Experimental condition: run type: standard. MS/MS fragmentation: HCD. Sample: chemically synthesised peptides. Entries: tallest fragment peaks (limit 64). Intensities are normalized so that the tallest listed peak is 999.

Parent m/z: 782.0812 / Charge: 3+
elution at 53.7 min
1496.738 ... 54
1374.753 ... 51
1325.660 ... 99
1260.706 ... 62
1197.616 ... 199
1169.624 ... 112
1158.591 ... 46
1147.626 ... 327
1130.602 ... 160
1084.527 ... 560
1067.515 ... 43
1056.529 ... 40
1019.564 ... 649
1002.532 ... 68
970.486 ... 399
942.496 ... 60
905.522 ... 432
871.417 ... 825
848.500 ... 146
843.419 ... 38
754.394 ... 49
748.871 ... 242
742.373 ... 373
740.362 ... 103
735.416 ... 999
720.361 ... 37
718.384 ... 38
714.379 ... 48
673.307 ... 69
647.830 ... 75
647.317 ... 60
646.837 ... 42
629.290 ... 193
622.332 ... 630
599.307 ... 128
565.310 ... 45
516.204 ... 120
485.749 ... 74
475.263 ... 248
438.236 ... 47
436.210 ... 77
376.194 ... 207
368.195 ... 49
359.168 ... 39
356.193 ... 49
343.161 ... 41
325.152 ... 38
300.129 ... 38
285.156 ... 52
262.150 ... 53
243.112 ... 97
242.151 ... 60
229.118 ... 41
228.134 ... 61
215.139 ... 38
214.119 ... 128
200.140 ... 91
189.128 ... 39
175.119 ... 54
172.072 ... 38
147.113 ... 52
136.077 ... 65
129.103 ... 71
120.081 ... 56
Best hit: DREDLLEVNLQNGILFVNSR (99%)
Modifications: none
Explained intensity: 91%
Backbone bonds with an ion: 16 of 19
Measured neutral mass: 2343.222 Da
Order not fixed by the main ion series: D1-D4
Explained peaks: 175.119 y1, 262.150 y2, 376.194 y3, 475.263 y4, 622.332 y5, 735.416 y6, 848.500 y7, 905.522 y8, 1019.564 y9, 1147.626 y10, 1260.706 y11, 1374.753 y12, 516.204 b4, 629.290 b5, 742.373 b6, 871.417 b7, 436.210 b7²⁺, 970.486 b8, 485.749 b8²⁺, 1084.527 b9, 1197.616 b10, 599.307 b10²⁺, 1325.660 b11, 720.361 b12²⁺, 1496.738 b13, 748.871 b13²⁺, 359.168 y3-NH3, 718.384 y6-NH3, 1002.532 y9-NH3, 1130.602 y10-NH3, 565.310 y10-H2O²⁺, 740.362 b13-NH3²⁺, 714.379 a6, 843.419 a7, 942.496 a8, 1056.529 a9, 1169.624 a10, 172.072 int(NG), 200.140 int(NL-CO), 214.119 int(VN), 228.134 int(NL), 229.118 int(DL), 242.151 int(LQ), 285.156 int(NGI), 300.129 int(QNG), 325.152 int(EVN-H2O), 343.161 int(EVN), 356.193 int(NLQ), 120.081 immonium F